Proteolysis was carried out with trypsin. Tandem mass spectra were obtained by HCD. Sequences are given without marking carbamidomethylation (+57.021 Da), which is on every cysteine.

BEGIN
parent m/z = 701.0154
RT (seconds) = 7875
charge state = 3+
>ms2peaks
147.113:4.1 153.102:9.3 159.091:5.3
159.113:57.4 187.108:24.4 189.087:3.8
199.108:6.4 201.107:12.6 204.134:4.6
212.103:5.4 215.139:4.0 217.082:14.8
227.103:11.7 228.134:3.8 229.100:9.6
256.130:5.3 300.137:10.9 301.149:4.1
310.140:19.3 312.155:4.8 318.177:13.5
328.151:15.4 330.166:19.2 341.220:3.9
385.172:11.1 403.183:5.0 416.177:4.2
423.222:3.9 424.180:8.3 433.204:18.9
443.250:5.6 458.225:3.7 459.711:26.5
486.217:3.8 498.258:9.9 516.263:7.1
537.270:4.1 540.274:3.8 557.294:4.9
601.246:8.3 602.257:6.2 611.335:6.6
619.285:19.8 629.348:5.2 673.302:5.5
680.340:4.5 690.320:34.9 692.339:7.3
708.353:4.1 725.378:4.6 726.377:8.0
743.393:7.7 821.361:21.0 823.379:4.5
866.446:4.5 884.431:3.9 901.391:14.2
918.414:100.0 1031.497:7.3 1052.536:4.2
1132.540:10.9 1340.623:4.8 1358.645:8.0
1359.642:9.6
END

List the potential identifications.
SVSELLNPETLPMAWDNGK (confident, 99%)

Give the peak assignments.
y8 at 918.414 | a2 at 159.113 | y6 at 690.320 | y8^2 at 459.711 | b2 at 187.108 | y7 at 821.361 | y5 at 619.285 | internal PET-H2O at 310.140 | internal SEL at 330.166 | y4 at 433.204 | internal PET at 328.151 | internal SE at 217.082 | y8-NH3 at 901.391 | y3 at 318.177 | internal PM-CO at 201.107 | internal PE at 227.103 | b4-H2O at 385.172 | y10 at 1132.540 | internal PMA at 300.137 | b5-H2O at 498.258 | internal PM at 229.100 | y12 iso1 at 1359.642 | internal PMAWD at 601.246 | y12 at 1358.645 | b7 at 743.393 | y9 at 1031.497 | b5 at 516.263 | b6-H2O at 611.335 | internal PE-CO at 199.108 | y5-NH3 at 602.257 | internal SELL at 443.250 | internal NP at 212.103 | Imm-W at 159.091 | b3-H2O at 256.130 | b6 at 629.348 | b4 at 403.183 | internal SEL-H2O at 312.155 | y12-H2O at 1340.623 | b7-H2O at 725.378 | y2 at 204.134 | y4-NH3 at 416.177 | y1 at 147.113 | y3-NH3 at 301.149 | internal TL at 215.139 | internal LLN at 341.220 | internal LN at 228.134 | internal SE-CO at 189.087 | internal PMAW at 486.217

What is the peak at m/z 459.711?
Assignment for m/z 459.711: y8^2, i.e. the last 8 residues (PMAWDNGK), charge 2+.

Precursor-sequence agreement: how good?
From the calculated m/z, 701.0139, an error of +2.2 ppm follows.

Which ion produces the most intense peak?
The ion observed at m/z 918.414 is y8. It represents the last 8 residues (PMAWDNGK), charge 1+.

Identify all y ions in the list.
y1, y2, y3, y4, y5, y6, y7, y8, y9, y10 and y12.